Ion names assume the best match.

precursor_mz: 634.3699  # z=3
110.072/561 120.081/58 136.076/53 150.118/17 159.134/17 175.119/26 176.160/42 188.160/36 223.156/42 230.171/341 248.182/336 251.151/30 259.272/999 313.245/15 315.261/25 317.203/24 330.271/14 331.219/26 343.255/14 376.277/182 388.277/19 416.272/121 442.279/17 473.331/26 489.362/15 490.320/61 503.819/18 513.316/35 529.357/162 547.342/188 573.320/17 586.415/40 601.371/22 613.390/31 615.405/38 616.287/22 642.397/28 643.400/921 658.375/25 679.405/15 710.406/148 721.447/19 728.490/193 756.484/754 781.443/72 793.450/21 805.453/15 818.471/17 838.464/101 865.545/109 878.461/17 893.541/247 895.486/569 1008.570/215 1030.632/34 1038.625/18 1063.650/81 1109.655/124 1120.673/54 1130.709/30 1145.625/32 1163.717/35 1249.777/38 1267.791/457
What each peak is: 376.277 y1 | 490.320 y2 | 547.342 y3 | 710.406 y4 | 781.443 y5 | 838.464 y6 | 895.486 y7 | 1008.570 y8 | 1145.625 y9 | 573.320 y9(2+) | 317.203 b1 | 416.272 b2 | 529.357 b3 | 643.400 b4 | 756.484 b5 | 893.541 b6 | 503.819 b7(2+) | 1063.650 b8 | 1120.673 b9 | 878.461 y7-17 | 388.277 a2 | 615.405 a4 | 728.490 a5 | 865.545 a6 | 223.156 int(IH-28) | 251.151 int(IH) | 110.072 H immonium | 136.076 Y immonium | 230.171 tag ion
Suggested sequence: [TMT6plex]-SVINIHIGGAYGNK[TMT6plex]
Estimated confidence: 99%
Next best: none found
Calculated monoisotopic mass: 1900.0936 Da; Precursor mass error: -3.0 ppm; Backbone bonds with an ion: 13 of 13; Protein: UV DNA damage endonuclease (uvsE, P45864); Precursor neutral mass: 1900.088 Da

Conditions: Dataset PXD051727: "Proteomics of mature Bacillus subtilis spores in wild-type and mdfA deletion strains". The sample comes from Bacillus subtilis PY79. Conditions of this sample: strain: PY79; material: mature spores; extract: high pH reversed-phase peptide fraction; fraction: 7. The protease here was trypsin. Note that the instrument was Orbitrap Fusion.